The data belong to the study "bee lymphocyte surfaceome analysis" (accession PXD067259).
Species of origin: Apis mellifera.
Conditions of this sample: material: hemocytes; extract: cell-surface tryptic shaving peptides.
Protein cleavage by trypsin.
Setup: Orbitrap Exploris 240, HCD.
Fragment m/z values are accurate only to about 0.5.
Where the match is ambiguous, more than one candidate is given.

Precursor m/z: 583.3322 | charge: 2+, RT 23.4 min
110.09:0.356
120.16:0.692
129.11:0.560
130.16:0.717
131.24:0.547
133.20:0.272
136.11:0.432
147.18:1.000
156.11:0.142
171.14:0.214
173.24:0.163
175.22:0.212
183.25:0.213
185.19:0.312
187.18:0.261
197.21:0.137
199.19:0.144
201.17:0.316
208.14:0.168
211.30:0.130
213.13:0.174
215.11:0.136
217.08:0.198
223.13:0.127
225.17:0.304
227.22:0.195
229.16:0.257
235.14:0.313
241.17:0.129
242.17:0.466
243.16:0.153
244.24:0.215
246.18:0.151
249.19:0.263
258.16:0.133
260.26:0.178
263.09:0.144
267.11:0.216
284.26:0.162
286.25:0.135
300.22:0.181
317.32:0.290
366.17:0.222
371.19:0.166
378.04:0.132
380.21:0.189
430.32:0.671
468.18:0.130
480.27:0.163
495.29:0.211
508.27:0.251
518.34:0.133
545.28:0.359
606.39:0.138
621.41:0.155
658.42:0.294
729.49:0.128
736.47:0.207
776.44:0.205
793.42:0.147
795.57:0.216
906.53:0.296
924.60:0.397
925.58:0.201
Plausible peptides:
- IQEHIDLGIK (almost certain)
Elemental formula: C52H88N14O16
Calculated mass: 1164.6503 Da
Explained intensity: 45%
Species: Apis mellifera
Peptide ends: one end was not made by the enzyme
Order taken from the database: I1-Q2
Identified fragments: 147.18 = y(1) +K, 260.26 = y(2) +I, 317.32 = y(3) +G, 430.32 = y(4) +L, 545.28 = y(5) +D, 658.42 = y(6) +I, 795.57 = y(7) +H, 924.60 = y(8) +E, 242.17 = b(2) +IQ, 371.19 = b(3) +E, 508.27 = b(4) +H, 621.41 = b(5) +I, 736.47 = b(6) +D, 906.53 = b(8) +LG, 129.11 = y(1)-H2O, 130.16 = y(1)-NH3, 300.22 = y(3)-NH3, 225.17 = b(2)-NH3, 480.27 = a(4), 110.09 = H immonium, 925.58 = y(8) 13C